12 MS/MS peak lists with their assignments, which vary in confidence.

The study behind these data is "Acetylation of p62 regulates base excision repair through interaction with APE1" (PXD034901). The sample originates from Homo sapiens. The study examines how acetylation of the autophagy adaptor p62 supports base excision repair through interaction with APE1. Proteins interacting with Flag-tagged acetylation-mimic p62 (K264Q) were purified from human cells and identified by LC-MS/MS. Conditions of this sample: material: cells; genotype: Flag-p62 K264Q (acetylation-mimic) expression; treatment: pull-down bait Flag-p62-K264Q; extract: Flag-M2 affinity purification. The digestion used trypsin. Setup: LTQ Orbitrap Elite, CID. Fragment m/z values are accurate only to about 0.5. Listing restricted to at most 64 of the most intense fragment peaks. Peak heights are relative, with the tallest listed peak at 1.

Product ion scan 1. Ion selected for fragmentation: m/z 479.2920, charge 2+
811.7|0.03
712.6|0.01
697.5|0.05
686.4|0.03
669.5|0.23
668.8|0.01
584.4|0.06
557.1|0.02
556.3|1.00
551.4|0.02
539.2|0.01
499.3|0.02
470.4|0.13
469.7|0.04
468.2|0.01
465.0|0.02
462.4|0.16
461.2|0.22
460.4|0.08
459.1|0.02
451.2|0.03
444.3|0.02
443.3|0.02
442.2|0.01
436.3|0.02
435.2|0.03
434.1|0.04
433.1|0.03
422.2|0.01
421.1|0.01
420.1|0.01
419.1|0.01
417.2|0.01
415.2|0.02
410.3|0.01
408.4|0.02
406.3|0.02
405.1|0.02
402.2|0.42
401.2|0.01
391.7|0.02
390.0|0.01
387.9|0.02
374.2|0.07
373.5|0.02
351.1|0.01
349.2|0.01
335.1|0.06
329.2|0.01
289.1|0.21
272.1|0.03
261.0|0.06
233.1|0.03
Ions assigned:
  261.0 a2
  272.1 b2-17
  289.1 b2
  374.2 a3
  391.7 y7^2
  402.2 b3
  459.1 y4
  470.4 parent-18^2
  556.3 y5
  557.1 y5 isotope
  669.5 y6
Match: (+27.99)-FIIPNVVK
Conf.: 0.90
Other contenders: none
Backbone bonds with an ion: 4 of 7
Observed mass: 956.569 Da

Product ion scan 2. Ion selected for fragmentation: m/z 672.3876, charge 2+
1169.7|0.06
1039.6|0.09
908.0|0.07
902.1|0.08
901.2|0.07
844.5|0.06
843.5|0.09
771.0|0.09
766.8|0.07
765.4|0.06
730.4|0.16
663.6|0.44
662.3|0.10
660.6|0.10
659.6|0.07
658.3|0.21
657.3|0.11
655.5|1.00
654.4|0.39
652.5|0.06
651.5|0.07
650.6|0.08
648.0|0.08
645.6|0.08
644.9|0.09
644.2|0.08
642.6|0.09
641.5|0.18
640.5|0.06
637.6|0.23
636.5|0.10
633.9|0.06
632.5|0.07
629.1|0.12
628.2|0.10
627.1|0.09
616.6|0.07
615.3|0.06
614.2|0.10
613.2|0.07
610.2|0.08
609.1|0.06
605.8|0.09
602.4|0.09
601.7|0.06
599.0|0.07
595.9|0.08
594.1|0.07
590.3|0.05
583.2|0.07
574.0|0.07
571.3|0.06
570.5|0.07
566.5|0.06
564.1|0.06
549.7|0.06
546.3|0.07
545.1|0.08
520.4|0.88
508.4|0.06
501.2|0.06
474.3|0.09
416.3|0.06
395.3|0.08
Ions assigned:
  474.3 y4
  501.2 b4
  520.4 y9^2
  602.4 y5
  663.6 parent-18^2
  730.4 y6
  843.5 y7
  844.5 y7 isotope
  1039.6 y9
  1169.7 b10
Match: (+27.99)-LYPVLQQSLVR
Conf.: 0.85
Other contenders: none
Backbone bonds with an ion: 6 of 10
Observed mass: 1342.761 Da

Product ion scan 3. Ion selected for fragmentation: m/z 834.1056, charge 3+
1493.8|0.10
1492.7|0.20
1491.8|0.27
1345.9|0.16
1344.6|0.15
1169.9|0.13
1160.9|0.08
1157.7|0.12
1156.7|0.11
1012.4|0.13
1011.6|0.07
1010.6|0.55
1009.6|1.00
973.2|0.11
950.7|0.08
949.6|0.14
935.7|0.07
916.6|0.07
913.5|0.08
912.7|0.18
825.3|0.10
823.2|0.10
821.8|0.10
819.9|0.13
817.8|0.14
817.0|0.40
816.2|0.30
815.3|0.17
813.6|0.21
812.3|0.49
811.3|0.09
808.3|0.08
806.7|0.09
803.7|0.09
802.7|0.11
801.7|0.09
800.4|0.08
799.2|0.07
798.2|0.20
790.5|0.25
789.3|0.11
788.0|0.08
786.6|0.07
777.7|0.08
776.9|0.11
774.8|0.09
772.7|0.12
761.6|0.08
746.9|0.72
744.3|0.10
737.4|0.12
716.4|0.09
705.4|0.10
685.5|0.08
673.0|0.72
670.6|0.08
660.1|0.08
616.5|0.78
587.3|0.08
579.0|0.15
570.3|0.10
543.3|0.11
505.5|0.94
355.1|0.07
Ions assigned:
  505.5 y9^2
  579.0 y10^2
  587.3 y5
  616.5 b12^2
  673.0 b13^2
  716.4 y6
  776.9 y14^2
  815.3 y7
  912.7 y8
  913.5 y8 isotope
  949.6 b9
  950.7 b9 isotope
  1009.6 y9
  1010.6 y9 isotope
  1156.7 y10
  1344.6 b13
  1491.8 b14
  1492.7 b14 isotope
Match: (+27.99)-LHLSGIDANPNALFPPVEFPAPR
Conf.: 0.35
Other contenders: none
Observed mass: 2499.295 Da

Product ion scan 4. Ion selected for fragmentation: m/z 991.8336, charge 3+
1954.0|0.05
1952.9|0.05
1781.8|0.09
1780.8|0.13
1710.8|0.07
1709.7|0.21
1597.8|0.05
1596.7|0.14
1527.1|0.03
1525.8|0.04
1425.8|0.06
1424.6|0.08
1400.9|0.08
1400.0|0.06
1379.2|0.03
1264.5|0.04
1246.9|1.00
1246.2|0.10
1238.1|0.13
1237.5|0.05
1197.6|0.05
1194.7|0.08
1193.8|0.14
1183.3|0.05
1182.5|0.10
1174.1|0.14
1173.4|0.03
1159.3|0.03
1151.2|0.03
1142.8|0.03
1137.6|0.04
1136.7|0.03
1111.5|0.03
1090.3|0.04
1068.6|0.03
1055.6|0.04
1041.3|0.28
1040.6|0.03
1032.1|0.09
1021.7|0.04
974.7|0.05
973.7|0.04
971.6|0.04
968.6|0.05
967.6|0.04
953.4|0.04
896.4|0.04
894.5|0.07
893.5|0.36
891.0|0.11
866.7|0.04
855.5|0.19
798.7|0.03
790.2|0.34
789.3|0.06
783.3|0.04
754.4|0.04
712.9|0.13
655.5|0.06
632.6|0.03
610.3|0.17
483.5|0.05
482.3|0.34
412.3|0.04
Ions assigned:
  482.3 y4
  483.5 y4 isotope
  610.3 y5
  712.9 b13^2
  754.4 b14-18^2
  790.2 b15-18^2 or b15-17^2
  855.5 b16^2
  891.0 b17^2
  893.5 y8
  894.5 y8 isotope
  953.4 b9
  1021.7 y9
  1032.1 b20-18^2
  1041.3 b20^2
  1111.5 y21^2
  1136.7 y10
  1151.2 y22-18^2
  1182.5 b23^2
  1193.8 y11
  1194.7 y11 isotope
  1197.6 b11
  1246.9 b24^2
  1424.6 b13
  1425.8 b13 isotope
  1525.8 b14
  1596.7 b15
  1597.8 b15 isotope
  1709.7 b16
  1710.8 b16 isotope
  1780.8 b17
  1781.8 b17 isotope
  1952.9 b19
  1954.0 b19 isotope
Match: (+27.99)-FGGEHVPNSPFQVTALAGDQPSVQPPLR
Conf.: 0.45
Other contenders: FGGEHVPNS(+27.99)PFQVTALAGDQPSVQPPLR, probability 0.15
Localization is not certain.
Observed mass: 2972.479 Da

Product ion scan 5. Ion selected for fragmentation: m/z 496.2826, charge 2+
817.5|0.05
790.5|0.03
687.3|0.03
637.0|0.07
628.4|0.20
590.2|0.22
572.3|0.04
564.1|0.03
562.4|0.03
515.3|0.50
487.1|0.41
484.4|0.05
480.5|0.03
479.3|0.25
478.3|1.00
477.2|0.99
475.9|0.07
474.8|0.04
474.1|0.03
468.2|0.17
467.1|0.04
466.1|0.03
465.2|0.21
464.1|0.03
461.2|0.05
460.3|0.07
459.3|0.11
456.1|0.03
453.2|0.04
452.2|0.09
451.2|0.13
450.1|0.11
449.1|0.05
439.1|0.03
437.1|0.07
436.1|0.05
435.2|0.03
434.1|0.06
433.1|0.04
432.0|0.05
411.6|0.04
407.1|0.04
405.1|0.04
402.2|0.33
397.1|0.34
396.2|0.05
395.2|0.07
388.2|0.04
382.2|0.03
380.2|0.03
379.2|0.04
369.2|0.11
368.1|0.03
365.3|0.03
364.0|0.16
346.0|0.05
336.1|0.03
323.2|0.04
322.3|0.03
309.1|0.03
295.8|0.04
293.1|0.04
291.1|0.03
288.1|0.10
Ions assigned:
  288.1 y2
  336.1 a3
  346.0 b3-18
  364.0 b3
  402.2 y3
  459.3 b4-18
  477.2 b4
  487.1 parent-18^2
  515.3 y4
  572.3 b5-18
  590.2 b5
  628.4 y5
  687.3 b6-17
Match: (+27.99)-TSFLLNLR
Conf.: 0.85
Other contenders: none
Backbone bonds with an ion: 4 of 7
Observed mass: 990.551 Da

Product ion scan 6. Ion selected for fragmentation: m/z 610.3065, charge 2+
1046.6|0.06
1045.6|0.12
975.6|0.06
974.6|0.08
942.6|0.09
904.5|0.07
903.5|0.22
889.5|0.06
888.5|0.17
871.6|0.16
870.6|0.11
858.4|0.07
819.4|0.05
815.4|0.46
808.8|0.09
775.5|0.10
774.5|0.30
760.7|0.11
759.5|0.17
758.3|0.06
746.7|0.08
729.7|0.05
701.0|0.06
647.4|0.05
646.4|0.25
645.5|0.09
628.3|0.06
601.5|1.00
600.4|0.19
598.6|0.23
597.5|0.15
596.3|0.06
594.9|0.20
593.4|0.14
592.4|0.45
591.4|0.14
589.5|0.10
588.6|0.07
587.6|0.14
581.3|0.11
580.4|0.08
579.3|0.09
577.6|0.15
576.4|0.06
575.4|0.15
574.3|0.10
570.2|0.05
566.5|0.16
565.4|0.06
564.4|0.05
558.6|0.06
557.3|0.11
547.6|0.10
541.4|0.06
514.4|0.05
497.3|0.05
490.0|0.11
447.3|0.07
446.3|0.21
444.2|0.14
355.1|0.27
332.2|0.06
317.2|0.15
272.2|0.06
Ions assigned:
  317.2 y3
  332.2 b2
  444.2 b3-17
  446.3 y4
  447.3 y4 isotope
  557.3 b4-17 or y5-18
  574.3 b4
  575.4 y5
  576.4 y5 isotope
  601.5 parent-18^2
  645.5 b5
  646.4 y6
  647.4 y6 isotope
  759.5 y7
  760.7 y7 isotope
  774.5 b6
  775.5 b6 isotope
  888.5 y8
  889.5 y8 isotope
  903.5 b7
  904.5 b7 isotope
  974.6 b8
  975.6 b8 isotope
  1045.6 b9
  1046.6 b9 isotope
Match: (+27.99)-FRELAEEAAR
Conf.: 0.80
Other contenders: none
Observed mass: 1218.598 Da

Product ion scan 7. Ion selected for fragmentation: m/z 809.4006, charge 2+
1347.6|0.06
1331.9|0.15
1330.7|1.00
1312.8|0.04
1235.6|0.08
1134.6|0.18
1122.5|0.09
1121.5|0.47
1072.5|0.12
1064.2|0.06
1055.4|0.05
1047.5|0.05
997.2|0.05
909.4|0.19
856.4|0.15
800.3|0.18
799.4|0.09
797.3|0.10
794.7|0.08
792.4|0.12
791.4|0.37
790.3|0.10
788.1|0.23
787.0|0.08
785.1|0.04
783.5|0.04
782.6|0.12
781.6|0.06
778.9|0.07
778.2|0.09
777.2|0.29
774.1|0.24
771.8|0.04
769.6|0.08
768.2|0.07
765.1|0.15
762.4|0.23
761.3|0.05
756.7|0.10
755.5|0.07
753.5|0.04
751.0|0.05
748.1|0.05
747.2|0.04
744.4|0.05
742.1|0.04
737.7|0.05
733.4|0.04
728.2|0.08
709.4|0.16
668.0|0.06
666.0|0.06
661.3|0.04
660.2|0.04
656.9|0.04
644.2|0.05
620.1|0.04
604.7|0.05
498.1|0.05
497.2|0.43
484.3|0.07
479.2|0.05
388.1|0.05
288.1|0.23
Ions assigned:
  288.1 y3
  479.2 b5-18
  484.3 y5
  497.2 b5
  498.1 b5 isotope
  709.4 y7
  744.4 b8-18
  762.4 b8
  765.1 b15^2
  800.3 parent-18^2
  856.4 y8
  909.4 b9
  1121.5 y11
  1122.5 y11 isotope
  1134.6 b11
  1330.7 b13
  1331.9 b13 isotope
  1347.6 y13
Match: (+27.99)-GGKPEPPAM(+15.99)PQPVPTA
Conf.: 0.40
Other contenders: none
Observed mass: 1616.787 Da

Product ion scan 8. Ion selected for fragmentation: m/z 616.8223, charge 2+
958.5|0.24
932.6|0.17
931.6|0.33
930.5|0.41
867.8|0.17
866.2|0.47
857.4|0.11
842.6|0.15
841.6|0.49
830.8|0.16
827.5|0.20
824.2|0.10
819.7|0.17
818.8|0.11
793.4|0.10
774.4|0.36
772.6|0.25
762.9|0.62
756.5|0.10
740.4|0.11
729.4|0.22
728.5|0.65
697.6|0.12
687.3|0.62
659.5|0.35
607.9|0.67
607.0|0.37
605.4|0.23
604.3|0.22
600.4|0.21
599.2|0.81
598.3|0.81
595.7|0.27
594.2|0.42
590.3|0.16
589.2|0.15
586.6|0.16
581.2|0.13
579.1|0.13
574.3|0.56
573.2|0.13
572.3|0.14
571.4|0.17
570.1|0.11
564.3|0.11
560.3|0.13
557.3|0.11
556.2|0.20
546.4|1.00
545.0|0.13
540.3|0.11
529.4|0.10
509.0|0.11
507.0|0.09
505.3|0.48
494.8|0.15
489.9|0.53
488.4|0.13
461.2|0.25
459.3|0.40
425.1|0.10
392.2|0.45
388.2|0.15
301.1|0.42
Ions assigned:
  388.2 y3
  459.3 y4
  461.2 b4
  529.4 y5-17
  546.4 y5
  556.2 b5-18
  574.3 b5
  607.9 parent-18^2
  659.5 y6
  687.3 b6
  772.6 y7
  774.4 b7
  827.5 b8-18
  958.5 b9
Match: (+27.99)-SSEELLSALQK
Conf.: 0.35
Other contenders: SS(+27.99)EELLSALQK, probability 0.30; S(+27.99)SEELLSALQK, probability 0.05
Localization is not certain.
Observed mass: 1231.630 Da

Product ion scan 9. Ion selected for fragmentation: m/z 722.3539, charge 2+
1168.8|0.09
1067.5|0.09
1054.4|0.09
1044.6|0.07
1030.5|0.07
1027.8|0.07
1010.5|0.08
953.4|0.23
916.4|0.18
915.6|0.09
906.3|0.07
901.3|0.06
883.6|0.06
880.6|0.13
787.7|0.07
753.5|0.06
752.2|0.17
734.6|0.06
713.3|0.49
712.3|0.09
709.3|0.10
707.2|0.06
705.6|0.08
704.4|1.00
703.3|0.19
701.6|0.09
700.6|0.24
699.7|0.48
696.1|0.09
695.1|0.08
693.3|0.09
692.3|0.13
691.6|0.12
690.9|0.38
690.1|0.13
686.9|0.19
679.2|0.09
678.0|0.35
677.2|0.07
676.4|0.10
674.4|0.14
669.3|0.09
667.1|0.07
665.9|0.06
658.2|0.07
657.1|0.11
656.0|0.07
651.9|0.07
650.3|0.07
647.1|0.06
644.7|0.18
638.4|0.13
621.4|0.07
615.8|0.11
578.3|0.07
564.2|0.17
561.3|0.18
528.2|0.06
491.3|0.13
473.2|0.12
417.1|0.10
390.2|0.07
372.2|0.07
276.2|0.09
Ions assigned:
  276.2 y2
  372.2 y3-18
  390.2 y3
  417.1 b3
  473.2 y4-18
  491.3 y4
  564.2 b4
  578.3 y9^2
  638.4 y5
  651.9 y10^2
  674.4 b5-18
  692.3 b5
  713.3 parent-18^2
  752.2 y6
  880.6 y7
  953.4 b7
  1010.5 y8-17
  1054.4 b8
Match: (+27.99)-IFQFQNFTNTR
Conf.: 0.90
Other contenders: none
Backbone bonds with an ion: 9 of 10
Observed mass: 1442.693 Da

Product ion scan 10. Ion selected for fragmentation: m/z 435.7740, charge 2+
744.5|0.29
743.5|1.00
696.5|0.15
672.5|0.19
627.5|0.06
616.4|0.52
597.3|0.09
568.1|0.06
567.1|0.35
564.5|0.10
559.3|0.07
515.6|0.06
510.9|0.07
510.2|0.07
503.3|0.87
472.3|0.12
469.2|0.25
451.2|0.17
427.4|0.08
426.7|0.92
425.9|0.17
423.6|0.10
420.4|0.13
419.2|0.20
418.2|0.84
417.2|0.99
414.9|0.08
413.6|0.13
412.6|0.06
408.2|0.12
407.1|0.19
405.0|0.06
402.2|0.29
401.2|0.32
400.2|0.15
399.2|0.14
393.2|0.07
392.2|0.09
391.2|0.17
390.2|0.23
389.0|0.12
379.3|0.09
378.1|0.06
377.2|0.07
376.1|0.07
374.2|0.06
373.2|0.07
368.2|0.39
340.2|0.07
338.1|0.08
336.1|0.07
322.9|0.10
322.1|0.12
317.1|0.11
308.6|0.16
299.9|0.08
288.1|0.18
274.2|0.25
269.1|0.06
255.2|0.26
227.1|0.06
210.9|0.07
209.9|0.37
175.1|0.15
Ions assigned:
  175.1 y1
  227.1 a2
  255.2 b2
  274.2 y2
  308.6 y5^2
  340.2 a3
  368.2 b3
  402.2 y3
  426.7 parent-18^2
  451.2 b4-18
  469.2 b4
  503.3 y4
  597.3 b5
  616.4 y5
  696.5 b6
Match: (+27.99)-LIITQVR
Conf.: 0.85
Other contenders: none
Backbone bonds with an ion: 5 of 6
Observed mass: 869.533 Da

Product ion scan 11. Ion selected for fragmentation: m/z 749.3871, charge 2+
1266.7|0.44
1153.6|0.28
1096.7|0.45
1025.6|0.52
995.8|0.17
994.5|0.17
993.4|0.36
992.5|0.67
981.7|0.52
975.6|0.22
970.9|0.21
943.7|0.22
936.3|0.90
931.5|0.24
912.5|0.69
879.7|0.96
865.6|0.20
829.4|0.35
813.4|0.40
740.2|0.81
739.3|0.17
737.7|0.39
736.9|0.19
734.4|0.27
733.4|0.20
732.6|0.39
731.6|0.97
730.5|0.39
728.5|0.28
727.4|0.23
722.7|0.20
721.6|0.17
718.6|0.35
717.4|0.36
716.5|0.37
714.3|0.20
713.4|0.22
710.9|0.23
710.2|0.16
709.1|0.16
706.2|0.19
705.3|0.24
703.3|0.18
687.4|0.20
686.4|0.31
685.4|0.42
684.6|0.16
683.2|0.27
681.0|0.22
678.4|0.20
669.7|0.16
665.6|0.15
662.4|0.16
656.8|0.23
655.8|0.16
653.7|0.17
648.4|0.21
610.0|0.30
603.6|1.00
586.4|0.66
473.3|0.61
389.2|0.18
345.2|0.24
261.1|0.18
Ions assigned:
  345.2 y3
  473.3 y5
  586.4 y6
  648.4 y13^2
  685.4 y7
  740.2 parent-18^2
  813.4 b8
  912.5 b9
  981.7 y10
  1025.6 b10
  1096.7 y11
  1153.6 b12
  1266.7 b13
Match: (+27.99)-SSAQDPQAVLGALGR
Conf.: 0.75
Other contenders: SS(+27.99)AQDPQAVLGALGR, probability 0.05
Localization is not certain.
Observed mass: 1496.760 Da

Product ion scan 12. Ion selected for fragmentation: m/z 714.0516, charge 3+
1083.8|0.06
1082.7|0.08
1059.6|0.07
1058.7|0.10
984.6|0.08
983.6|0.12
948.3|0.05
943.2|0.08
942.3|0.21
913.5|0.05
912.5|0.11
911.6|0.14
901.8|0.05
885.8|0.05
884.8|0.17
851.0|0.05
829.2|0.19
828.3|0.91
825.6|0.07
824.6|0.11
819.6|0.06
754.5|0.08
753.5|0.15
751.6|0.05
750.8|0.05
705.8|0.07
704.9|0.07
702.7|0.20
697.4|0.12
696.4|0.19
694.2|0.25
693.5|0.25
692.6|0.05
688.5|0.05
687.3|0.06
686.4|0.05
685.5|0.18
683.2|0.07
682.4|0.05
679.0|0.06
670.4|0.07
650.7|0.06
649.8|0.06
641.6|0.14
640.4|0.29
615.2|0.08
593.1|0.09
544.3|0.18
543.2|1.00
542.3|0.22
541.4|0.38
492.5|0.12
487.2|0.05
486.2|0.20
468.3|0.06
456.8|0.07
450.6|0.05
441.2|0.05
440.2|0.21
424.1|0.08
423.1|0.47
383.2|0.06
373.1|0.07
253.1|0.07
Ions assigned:
  373.1 b3
  440.2 y4
  441.2 y4 isotope
  468.3 b4-18
  486.2 b4
  487.2 b4 isotope
  492.5 b9^2
  541.4 y5
  615.2 y12^2 or b11^2
  640.4 y6
  641.6 y6 isotope
  682.4 b6
  685.5 b13-18^2
  753.5 y7
  754.5 y7 isotope
  824.6 y8
  825.6 y8 isotope
  828.3 y16^2
  851.0 b16^2
  884.8 y17^2
  911.6 y9
  942.3 y18^2
  983.6 b9 or b19^2
  1058.7 y10
  1059.6 y10 isotope
  1082.7 b10
  1083.8 b10 isotope
Match: (+27.99)-TKDLPVTEAVFSALVTGHAR
Conf.: 0.70
Other contenders: T(+27.99)KDLPVTEAVFSALVTGHAR, probability 0.15
Localization is not certain.
Observed mass: 2139.133 Da